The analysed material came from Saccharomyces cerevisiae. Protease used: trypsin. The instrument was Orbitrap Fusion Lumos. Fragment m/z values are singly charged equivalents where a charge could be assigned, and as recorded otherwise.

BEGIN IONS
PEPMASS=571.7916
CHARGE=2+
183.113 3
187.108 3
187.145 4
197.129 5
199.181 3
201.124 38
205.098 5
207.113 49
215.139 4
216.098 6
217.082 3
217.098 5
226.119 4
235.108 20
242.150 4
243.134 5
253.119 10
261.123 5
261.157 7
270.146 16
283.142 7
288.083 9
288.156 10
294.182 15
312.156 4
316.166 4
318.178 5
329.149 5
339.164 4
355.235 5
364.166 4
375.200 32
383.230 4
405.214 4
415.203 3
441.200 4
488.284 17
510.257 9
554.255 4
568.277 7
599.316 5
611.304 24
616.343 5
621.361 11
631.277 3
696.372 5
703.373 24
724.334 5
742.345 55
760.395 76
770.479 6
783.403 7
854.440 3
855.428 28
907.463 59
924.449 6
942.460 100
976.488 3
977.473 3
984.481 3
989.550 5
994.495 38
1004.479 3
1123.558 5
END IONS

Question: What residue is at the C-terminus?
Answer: Lysine, written K.

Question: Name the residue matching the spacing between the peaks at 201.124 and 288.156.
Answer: Difference 87.032, in line with serine (S) (residue mass 87.032).

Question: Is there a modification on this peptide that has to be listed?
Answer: Nope.

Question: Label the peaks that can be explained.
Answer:
294.182: y2 +FK
510.257: y4 +SE
611.304: y5 +T
742.345: y6 +M
855.428: y7 +I
942.460: y8 +S
201.124: b2 +SL
288.156: b3 +S
405.214: y3-H2O
724.334: y6-H2O
924.449: y8-H2O
183.113: b2-H2O
270.146: b3-H2O
383.230: b4-H2O

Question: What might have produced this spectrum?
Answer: SLSIMTSEFK
Estimated confidence: 99%
Could also be: none in contention

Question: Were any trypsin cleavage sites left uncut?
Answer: It has none.

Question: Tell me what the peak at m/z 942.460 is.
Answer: m/z 942.460 = y8; the last 8 residues (SIMTSEFK), charge 1+.

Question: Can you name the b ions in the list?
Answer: b2 and b3.

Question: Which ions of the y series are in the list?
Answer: y2, y4, y5, y6, y7 and y8.